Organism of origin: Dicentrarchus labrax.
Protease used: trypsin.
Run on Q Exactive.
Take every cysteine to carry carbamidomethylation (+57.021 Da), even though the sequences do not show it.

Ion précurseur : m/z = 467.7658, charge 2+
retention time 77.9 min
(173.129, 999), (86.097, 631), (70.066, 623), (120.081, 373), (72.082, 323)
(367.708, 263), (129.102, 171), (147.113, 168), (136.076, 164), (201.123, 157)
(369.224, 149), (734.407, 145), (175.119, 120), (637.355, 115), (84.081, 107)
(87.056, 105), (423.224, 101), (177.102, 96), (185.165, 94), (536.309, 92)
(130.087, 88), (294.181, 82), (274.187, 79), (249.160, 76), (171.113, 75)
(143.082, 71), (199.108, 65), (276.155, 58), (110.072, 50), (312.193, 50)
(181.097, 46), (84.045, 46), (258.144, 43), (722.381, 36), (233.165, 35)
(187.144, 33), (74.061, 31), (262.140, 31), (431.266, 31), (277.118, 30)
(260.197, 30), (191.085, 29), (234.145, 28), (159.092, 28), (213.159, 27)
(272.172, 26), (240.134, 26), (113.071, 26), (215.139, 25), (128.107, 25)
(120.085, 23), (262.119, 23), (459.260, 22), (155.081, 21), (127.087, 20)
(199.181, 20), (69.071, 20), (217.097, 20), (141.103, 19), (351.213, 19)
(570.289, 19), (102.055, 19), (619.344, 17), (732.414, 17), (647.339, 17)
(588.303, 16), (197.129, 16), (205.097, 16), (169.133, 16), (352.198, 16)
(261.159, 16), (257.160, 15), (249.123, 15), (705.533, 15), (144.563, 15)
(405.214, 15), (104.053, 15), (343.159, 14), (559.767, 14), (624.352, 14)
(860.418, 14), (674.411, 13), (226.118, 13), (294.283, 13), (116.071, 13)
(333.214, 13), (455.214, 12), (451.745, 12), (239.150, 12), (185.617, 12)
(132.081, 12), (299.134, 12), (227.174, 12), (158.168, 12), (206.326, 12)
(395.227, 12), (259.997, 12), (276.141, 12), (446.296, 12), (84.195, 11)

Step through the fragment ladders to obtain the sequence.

Precursor neutral mass is 933.517 Da (m/z 467.7658, charge state 2+).

y series, reading in from the C-terminus, initial value water plus a proton (19.018):
y1 147.113: +128.095 = K
y2 276.155: +129.042 = E
y3 423.224: +147.069 = F
y4 536.309: +113.085 = L/I
y5 637.355: +101.046 = T
y6 734.407: +97.052 = P
Subtract the last y ion from the whole peptide (MH+): 200.12 = possibly L/I + S, or T + V (order not shown)

Putting the steps together: <gap 200.12>PTLFEK. This is not a full sequence. L stands for leucine or isoleucine, which have the same mass.

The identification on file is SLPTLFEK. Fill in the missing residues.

200.12: SL, 200.116 by calculation
Whole peptide: calculated 933.517 Da, measured 933.517.

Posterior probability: 0.99
Fragment matches: imm P = 70.066, imm T = 74.061, imm E-18 = 84.045, imm K-17 = 84.081, imm L/I = 86.097, imm E = 102.055, imm F = 120.081, y_1-18 = 129.102, y_1-17 = 130.087, y_1 = 147.113, PT-28 internal = 171.113, a_2 = 173.129, PT-18 internal = 181.097, TL-28 internal = 187.144, TL-18 internal = 197.129, PT internal = 199.108, b_2 = 201.123, TL internal = 215.139, LF-28 internal = 233.165, FE-28 internal = 249.123, y_2-18 = 258.144, LF internal = 261.159, y_2 = 276.155, FE internal = 277.118, LPT-18 internal = 294.181, LPT internal = 312.193, y_6^2+ = 367.708, y_3-18 = 405.214, y_3 = 423.224, PTLF internal = 459.260, y_4 = 536.309, PTLFE internal = 588.303, y_5-18 = 619.344, y_5 = 637.355, y_6 = 734.407